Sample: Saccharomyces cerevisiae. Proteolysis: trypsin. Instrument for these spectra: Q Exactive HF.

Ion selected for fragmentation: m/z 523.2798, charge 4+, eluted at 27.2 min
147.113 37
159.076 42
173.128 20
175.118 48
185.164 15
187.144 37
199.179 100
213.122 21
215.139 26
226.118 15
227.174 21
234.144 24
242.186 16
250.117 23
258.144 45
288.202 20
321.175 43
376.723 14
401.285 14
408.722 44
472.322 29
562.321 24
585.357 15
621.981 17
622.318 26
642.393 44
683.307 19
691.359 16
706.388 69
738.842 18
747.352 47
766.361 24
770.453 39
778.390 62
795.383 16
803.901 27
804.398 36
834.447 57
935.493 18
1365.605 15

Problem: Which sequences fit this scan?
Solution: LLSAVLKDDNDKSELQSSK (99%)

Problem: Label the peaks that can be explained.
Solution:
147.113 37 y1
159.076 42 n/a
173.128 20 n/a
175.118 48 n/a
185.164 15 n/a
187.144 37 n/a
199.179 100 a2
213.122 21 n/a
215.139 26 n/a
226.118 15 n/a
227.174 21 b2
234.144 24 y2
242.186 16 n/a
250.117 23 n/a
258.144 45 internal SAV
288.202 20 n/a
321.175 43 y3
376.723 14 n/a
401.285 14 n/a
408.722 44 n/a
472.322 29 n/a
562.321 24 y5
585.357 15 n/a
621.981 17 y17³⁺
622.318 26 y17³⁺ iso1
642.393 44 n/a
683.307 19 y12²⁺
691.359 16 y6
706.388 69 n/a
738.842 18 y13-NH3²⁺
747.352 47 y13²⁺
766.361 24 n/a
770.453 39 n/a
778.390 62 y7
795.383 16 y14-NH3²⁺
803.901 27 y14²⁺
804.398 36 y14²⁺ iso1
834.447 57 n/a
935.493 18 n/a
1365.605 15 y12

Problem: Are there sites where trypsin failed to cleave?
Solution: Number missed: 2, directly after K7 and K12.